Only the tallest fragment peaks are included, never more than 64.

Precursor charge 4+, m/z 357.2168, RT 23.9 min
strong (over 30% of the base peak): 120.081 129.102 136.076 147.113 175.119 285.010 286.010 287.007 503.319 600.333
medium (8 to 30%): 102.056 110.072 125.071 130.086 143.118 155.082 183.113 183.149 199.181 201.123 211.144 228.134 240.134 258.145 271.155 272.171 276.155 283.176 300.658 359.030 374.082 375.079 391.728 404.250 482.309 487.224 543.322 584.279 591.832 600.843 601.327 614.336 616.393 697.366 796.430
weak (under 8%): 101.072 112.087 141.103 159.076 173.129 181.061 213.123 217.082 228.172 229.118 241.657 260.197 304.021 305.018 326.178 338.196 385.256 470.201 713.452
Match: ILNTRDPIVKEK - confident, 99%
Modified residues: none | Precursor mass error: +2.1 ppm | Bonds covered: 8 of 11 | Stretches of unproven order: T4-D6
Identified fragments: y1-H2O (129.102) | y10 2+ (600.333) | y4 (503.319) | y1 (147.113) | y2-H2O (258.145) | y1-NH3 (130.086) | int. NTRD (487.224) | y2 (276.155) | y9 2+ (543.322) | a2 (199.181) | immonium E (102.056) | y5 (616.393) | y3 (404.250) | y10-NH3 2+ (591.832) | immonium R-NH3 (112.087) | y6 (713.452)

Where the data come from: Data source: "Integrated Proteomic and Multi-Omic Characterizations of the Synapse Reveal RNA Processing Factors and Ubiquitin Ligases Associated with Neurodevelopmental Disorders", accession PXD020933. The study covers Homo sapiens and Mus musculus. The study maps the composition of the excitatory synapse by proteomics of postsynaptic density (PSD) preparations from human iPSC-derived induced neurons and third-trimester fetal human cortex. It also maps the interactors of the neurodevelopmental disorder proteins CUL3 and DDX3X by immunoprecipitation from adult mouse cortex, with IgG as control. Sample conditions: strain: hiPSC-derived induced neurons; material: induced neurons; time: 3 weeks; extract: postsynaptic density fraction. Peptides were generated by digestion with trypsin. Recorded with HCD fragmentation (instrument: Q Exactive).